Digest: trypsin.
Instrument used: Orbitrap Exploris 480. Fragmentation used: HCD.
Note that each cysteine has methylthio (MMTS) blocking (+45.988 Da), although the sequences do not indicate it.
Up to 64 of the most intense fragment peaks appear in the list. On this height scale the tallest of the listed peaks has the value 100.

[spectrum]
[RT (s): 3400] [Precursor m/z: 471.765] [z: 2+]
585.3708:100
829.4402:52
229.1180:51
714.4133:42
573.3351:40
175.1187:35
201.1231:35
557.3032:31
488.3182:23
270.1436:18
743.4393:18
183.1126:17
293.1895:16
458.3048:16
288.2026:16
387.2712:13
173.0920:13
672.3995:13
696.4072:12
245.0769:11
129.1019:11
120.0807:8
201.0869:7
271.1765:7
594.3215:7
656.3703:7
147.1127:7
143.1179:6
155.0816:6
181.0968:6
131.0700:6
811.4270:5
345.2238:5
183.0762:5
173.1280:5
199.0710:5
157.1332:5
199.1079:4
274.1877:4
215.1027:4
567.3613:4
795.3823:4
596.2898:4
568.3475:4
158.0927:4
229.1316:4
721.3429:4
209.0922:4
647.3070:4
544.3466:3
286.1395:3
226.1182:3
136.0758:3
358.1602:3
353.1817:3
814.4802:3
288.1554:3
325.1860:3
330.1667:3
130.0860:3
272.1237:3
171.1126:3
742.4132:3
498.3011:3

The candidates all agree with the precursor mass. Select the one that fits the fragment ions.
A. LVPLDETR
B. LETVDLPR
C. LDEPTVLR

C
Number of matched b and y ions: 2 for A, 2 for B and 10 for C.

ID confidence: almost certain
Peaks accounted for: 175.1187 (y1); 288.2026 (y2); 387.2712 (y3); 488.3182 (y4); 585.3708 (y5); 293.1895 (y5^2); 714.4133 (y6); 829.4402 (y7); 229.1180 (b2); 358.1602 (b3); 158.0927 (y1-17); 271.1765 (y2-17); 567.3613 (y5-18); 568.3475 (y5-17); 696.4072 (y6-18); 811.4270 (y7-18); 201.1231 (a2); 330.1667 (a3); 171.1126 (int(PT-28)); 181.0968 (int(PT-18)); 199.1079 (int(PT)); 245.0769 (int(DE))